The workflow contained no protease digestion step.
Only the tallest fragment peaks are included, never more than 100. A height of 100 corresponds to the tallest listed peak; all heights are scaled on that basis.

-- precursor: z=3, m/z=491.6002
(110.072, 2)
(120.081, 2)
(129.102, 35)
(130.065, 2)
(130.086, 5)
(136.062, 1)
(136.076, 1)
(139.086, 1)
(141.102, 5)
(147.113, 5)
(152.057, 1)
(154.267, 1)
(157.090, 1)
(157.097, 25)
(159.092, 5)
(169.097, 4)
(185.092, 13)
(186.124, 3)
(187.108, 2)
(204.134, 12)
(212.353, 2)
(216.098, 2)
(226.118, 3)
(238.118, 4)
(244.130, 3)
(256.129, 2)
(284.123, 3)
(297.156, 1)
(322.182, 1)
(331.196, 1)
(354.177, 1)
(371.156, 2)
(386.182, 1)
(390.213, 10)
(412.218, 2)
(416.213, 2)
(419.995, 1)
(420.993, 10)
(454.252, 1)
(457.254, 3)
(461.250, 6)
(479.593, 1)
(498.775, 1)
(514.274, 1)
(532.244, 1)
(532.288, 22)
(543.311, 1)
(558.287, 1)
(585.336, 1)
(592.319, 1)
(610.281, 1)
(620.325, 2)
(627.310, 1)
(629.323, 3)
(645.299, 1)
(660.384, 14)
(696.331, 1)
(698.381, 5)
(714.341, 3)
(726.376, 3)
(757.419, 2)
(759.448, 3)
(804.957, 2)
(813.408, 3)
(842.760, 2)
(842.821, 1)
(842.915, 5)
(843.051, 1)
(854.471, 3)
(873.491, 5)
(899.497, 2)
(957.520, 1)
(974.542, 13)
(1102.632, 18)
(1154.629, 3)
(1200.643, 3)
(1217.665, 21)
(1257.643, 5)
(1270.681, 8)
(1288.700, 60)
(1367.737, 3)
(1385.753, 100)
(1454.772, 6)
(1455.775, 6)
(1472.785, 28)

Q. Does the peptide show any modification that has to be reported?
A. No modification to report.

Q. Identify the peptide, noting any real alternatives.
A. SPADKTNVKAAWGK, secure

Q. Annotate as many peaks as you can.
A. 129.102 y1-H2O | 130.086 y1-NH3 | 141.102 int PA-CO | 147.113 y1 | 157.097 a2 | 159.092 Imm-W | 169.097 int PA | 185.092 b2 | 186.124 y2-H2O | 187.108 y2-NH3 | 204.134 y2 | 216.098 int TN | 238.118 b3-H2O | 244.130 int DK | 256.129 b3 | 284.123 int PAD | 322.182 y6-NH3++ | 371.156 b4 | 386.182 int AAWG | 390.213 y3 | 412.218 int PADK | 416.213 int ADKT | 457.254 int KAAW | 461.250 y4 | 532.288 y5 | 543.311 y10-NH3++ | 627.310 int PADKTN | 660.384 y6 | 696.331 b7-H2O | 714.341 b7 | 759.448 y7 | 813.408 b8 | 873.491 y8 | 957.520 y9-NH3 | 974.542 y9 | 1102.632 y10 | 1200.643 y11-NH3 | 1217.665 y11 | 1270.681 y12-H2O | 1288.700 y12 | 1367.737 y13-H2O | 1385.753 y13 | 1472.785 precursor

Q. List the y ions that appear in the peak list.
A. y1, y2, y3, y4, y5, y6, y7, y8, y9, y10, y11, y12 and y13.

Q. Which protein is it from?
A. Hemoglobin subunit alpha (HBA1, P69905), residues 4 to 17.

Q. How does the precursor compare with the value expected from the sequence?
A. The error is +0.3 ppm relative to the theoretical m/z of 491.6001.